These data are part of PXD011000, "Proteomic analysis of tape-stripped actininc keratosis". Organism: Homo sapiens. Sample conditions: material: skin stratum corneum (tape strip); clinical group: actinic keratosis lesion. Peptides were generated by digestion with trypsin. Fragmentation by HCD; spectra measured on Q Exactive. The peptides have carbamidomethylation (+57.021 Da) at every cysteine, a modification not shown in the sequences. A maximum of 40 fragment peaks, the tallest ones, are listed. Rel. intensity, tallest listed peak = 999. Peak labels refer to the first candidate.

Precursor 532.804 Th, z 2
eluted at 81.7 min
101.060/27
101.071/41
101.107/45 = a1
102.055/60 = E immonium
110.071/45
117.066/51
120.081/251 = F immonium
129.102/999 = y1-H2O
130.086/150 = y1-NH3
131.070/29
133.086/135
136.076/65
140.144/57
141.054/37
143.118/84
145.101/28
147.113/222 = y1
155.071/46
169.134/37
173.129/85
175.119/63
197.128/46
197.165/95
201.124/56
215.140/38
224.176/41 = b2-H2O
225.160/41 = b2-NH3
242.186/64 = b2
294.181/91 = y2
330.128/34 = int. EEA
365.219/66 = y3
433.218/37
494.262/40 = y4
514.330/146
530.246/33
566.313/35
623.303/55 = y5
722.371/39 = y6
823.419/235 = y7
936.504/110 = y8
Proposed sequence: KLTVEEAFK
Conf.: confident, 99%
PTMs: none | Molecular formula: C49H81N11O15 | Matched intensity: 66% | Bond coverage: 8 of 8 | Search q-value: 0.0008 | Taxon: Homo sapiens | Neutral mass: 1063.593 Da | Order not shown by the fragments: none